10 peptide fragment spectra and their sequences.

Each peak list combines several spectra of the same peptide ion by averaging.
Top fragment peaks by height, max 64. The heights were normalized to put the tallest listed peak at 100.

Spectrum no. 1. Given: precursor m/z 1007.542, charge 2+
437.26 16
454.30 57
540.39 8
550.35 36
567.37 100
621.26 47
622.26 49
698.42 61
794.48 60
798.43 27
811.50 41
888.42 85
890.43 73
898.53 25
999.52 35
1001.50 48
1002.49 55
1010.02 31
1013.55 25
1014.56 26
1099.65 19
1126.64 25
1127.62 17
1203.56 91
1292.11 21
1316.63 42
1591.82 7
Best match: LLLNLMLSDLPGISEEEK
Match probability: 90%
Residues whose order the peaks leave open: L1-N4, P11-I13, S14-K18
Fragment ions: 437.26 b4-NH3, 454.30 b4, 550.35 b5-NH3, 567.37 b5, 621.26 y5, 698.42 b6, 794.48 b7-NH3, 811.50 b7, 888.42 y8, 898.53 b8, 1001.50 y9, 1002.49 y9 isotope, 1013.55 b9, 1014.56 b9 isotope, 1126.64 b10, 1127.62 b10 isotope, 1203.56 y11, 1316.63 y12, 1591.82 b15-H2O

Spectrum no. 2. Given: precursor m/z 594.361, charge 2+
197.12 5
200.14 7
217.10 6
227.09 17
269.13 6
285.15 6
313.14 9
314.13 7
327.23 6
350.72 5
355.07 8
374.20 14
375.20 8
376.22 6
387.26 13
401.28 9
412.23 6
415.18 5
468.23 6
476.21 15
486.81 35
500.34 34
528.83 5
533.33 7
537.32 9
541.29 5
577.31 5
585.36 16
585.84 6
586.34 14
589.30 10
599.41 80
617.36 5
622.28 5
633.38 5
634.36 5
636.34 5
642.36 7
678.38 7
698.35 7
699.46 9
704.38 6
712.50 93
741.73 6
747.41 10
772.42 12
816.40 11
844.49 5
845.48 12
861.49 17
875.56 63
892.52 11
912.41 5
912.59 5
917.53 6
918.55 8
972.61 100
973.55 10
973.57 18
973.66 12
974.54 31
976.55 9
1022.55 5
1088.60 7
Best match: NTPYIVILVR
Match probability: 99%
Residues whose order the peaks leave open: L8-R10
Fragment ions: 285.15 a3, 313.14 b3, 374.20 internal PYI, 376.22 internal YIV, 387.26 y3, 476.21 b4, 486.81 y8++, 500.34 y4, 537.32 y9++, 585.84 parent-NH3++, 599.41 y5, 712.50 y6, 875.56 y7, 972.61 y8

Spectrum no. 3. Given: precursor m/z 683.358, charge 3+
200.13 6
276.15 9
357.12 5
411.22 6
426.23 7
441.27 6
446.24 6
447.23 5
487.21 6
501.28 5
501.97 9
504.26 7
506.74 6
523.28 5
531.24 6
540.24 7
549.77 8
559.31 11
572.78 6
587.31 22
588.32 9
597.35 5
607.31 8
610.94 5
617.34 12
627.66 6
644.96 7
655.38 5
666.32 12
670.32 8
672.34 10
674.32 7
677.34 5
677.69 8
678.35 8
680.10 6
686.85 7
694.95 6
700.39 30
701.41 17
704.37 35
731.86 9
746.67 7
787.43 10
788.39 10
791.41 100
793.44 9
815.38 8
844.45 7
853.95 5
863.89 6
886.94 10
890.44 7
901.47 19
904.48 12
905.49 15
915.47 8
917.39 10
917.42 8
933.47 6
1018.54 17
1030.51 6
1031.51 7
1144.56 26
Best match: MKDVIISGGENISSLEVEK
Match probability: 99%
Residues whose order the peaks leave open: M1-I5, E16-V17, E18-K19
Fragment ions: 276.15 y2, 441.27 internal DVII, 504.26 y4, 506.74 b10-H2O++, 559.31 a5, 572.78 b11++, 587.31 b5, 588.32 b5 isotope, 617.34 y5, 666.32 y13-NH3++, 677.34 parent-H2O+++, 677.69 parent-NH3+++, 700.39 b6, 701.41 b6 isotope, 704.37 y6, 787.43 b7, 791.41 y7, 844.45 b8, 886.94 b17++, 901.47 b9, 904.48 y8, 1018.54 y9, 1030.51 b10, 1031.51 b10 isotope, 1144.56 b11

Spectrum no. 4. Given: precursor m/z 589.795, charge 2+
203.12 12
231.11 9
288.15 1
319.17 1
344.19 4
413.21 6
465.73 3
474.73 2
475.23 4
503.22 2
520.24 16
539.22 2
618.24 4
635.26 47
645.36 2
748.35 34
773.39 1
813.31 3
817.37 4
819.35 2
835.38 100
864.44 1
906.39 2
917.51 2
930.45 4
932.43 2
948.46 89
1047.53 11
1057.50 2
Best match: MVLSIDNSGSR
Match probability: 99%
Residues whose order the peaks leave open: N7-S8, G9-R11
Fragment ions: 203.12 a2, 231.11 b2, 319.17 y3, 344.19 b3, 413.21 b4-H2O, 465.73 y9-H2O++, 474.73 y9++, 503.22 y5-NH3, 520.24 y5, 618.24 y6-NH3, 635.26 y6, 748.35 y7, 817.37 y8-H2O, 835.38 y8, 930.45 y9-H2O, 948.46 y9, 1047.53 y10

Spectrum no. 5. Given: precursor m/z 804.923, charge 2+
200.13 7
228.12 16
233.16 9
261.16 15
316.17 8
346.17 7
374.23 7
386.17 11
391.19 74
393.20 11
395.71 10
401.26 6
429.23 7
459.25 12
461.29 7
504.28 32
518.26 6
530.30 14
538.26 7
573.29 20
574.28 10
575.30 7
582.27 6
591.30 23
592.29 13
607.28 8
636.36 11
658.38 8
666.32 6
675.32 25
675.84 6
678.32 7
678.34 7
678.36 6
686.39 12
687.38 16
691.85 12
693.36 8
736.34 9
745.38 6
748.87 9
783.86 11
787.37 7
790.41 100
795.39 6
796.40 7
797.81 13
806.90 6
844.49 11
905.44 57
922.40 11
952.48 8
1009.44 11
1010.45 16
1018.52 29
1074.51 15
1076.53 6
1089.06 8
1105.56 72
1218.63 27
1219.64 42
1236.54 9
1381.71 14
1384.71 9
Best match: NLYLSIDPYQLNR
Match probability: 99%
Residues whose order the peaks leave open: N1-L2, Q10-R13
Fragment ions: 200.13 a2, 228.12 b2, 391.19 b3, 395.71 y6++, 429.23 internal LSID, 504.28 b4, 530.30 y4, 573.29 b5-H2O, 574.28 b5-NH3, 591.30 b5, 686.39 b6-H2O, 687.38 b6-NH3, 693.36 y5, 790.41 y6, 796.40 parent-NH3++, 905.44 y7, 1018.52 y8, 1105.56 y9, 1218.63 y10, 1381.71 y11

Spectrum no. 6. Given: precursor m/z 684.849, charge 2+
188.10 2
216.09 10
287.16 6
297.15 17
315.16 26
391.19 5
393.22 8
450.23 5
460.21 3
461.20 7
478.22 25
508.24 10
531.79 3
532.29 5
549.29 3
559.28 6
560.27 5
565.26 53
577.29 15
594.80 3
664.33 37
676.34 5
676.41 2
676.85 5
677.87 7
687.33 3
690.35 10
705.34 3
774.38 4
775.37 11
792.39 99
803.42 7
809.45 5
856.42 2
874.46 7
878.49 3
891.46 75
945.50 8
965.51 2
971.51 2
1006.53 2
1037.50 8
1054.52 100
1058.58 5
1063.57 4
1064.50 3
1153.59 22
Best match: NTVYVQVGDAFR
Match probability: 99%
Residues whose order the peaks leave open: N1-T2, A10-R12
Fragment ions: 188.10 a2, 216.09 b2, 287.16 a3, 297.15 b3-H2O, 315.16 b3, 391.19 internal YVQ, 393.22 y3, 450.23 a4, 460.21 b4-H2O, 461.20 b4-NH3, 478.22 b4, 508.24 y4, 549.29 a5, 559.28 b5-H2O, 565.26 y5, 577.29 b5, 664.33 y6, 687.33 b6-H2O, 705.34 b6, 774.38 y7-H2O, 775.37 y7-NH3, 792.39 y7, 891.46 y8, 1037.50 y9-NH3, 1054.52 y9, 1153.59 y10

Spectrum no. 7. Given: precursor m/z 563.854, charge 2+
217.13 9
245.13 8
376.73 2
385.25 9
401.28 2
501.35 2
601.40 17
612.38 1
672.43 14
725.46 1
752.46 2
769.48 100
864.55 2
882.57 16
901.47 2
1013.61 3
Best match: LMIPATVILR
Match probability: 99%
Residues whose order the peaks leave open: T6-V7, I8-R10
Fragment ions: 217.13 a2, 245.13 b2, 376.73 y7-NH3++, 385.25 y7++, 401.28 y3, 601.40 y5, 672.43 y6, 752.46 y7-NH3, 769.48 y7, 864.55 y8-H2O, 882.57 y8, 1013.61 y9

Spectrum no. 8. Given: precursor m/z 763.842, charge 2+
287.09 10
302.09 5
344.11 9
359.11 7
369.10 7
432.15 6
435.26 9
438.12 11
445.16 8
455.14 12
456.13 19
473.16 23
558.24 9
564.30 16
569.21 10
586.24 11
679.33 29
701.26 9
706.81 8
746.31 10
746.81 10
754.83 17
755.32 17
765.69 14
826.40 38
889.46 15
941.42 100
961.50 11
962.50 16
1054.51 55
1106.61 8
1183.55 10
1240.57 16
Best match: NGDGEIDFDEFIR
Match probability: 99%
Residues whose order the peaks leave open: G2-D3, F11-R13
Fragment ions: 287.09 b3, 302.09 internal DGE, 344.11 b4, 359.11 internal GDGE, 435.26 y3, 445.16 a5, 455.14 b5-H2O, 456.13 b5-NH3, 473.16 b5, 558.24 a6, 564.30 y4, 569.21 b6-NH3, 586.24 b6, 679.33 y5, 701.26 b7, 706.81 y12++, 754.83 parent-H2O++, 755.32 parent-H2O++ isotope, 826.40 y6, 941.42 y7, 1054.51 y8, 1183.55 y9, 1240.57 y10

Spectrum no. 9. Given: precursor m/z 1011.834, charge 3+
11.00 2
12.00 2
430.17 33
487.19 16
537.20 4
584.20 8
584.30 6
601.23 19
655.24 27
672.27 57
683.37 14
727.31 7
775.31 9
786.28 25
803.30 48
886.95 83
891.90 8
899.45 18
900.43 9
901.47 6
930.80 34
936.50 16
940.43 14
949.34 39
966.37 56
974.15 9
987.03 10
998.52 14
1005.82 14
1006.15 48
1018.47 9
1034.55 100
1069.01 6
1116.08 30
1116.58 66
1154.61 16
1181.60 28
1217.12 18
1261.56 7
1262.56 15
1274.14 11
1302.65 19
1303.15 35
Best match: NEWGNAMYPVVPGHEVVGVVTDVGHGVSK
Match probability: 90%
Residues whose order the peaks leave open: N1-E2, P9-V10, P12-V17, G18-V19, T21-D22, G24-K29
Fragment ions: 430.17 b3, 487.19 b4, 584.20 b5-NH3, 584.30 y6, 601.23 b5, 655.24 b6-NH3, 672.27 b6, 683.37 y7, 775.31 a7, 786.28 b7-NH3, 803.30 b7, 886.95 y18++, 899.45 y9, 930.80 y27+++, 936.50 y19++, 940.43 b17++, 949.34 b8-NH3, 966.37 b8, 998.52 y10, 1005.82 parent-H2O+++, 1006.15 parent-NH3+++, 1018.47 b19++, 1034.55 y21++, 1116.08 y22++, 1116.58 y22++ isotope, 1154.61 y12, 1181.60 y23++, 1217.12 y24++, 1261.56 b11, 1274.14 y25++, 1302.65 y26++, 1303.15 y26++ isotope

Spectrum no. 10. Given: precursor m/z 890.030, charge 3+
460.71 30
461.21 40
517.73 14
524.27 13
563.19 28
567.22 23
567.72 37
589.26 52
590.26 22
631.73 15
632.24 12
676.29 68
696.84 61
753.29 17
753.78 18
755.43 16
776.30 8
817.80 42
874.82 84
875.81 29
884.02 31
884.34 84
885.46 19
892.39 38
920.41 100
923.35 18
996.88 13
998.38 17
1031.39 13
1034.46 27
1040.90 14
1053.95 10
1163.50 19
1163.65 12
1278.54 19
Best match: [+42.0106]-MHHDPNPFDEGADENPFSN[+0.9840]GGGGAR
Match probability: 90%
Residues whose order the peaks leave open: M1-D4, P5-D9, E10-A12, N19-R25
Fragment ions: 460.71 y10++, 517.73 y11++, 563.19 b4, 567.22 b9++, 589.26 y7, 590.26 y7 isotope, 676.29 y8, 753.29 b13++, 753.78 b13++ isotope, 817.80 b14++, 874.82 b15++, 884.02 parent-H2O+++, 884.34 parent-NH3+++, 920.41 y10, 923.35 b16++, 996.88 b17++, 1031.39 b18-H2O++, 1034.46 y11, 1163.50 y12, 1278.54 y13

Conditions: The sample material stems from Zea mays. Fragmentation used: CID.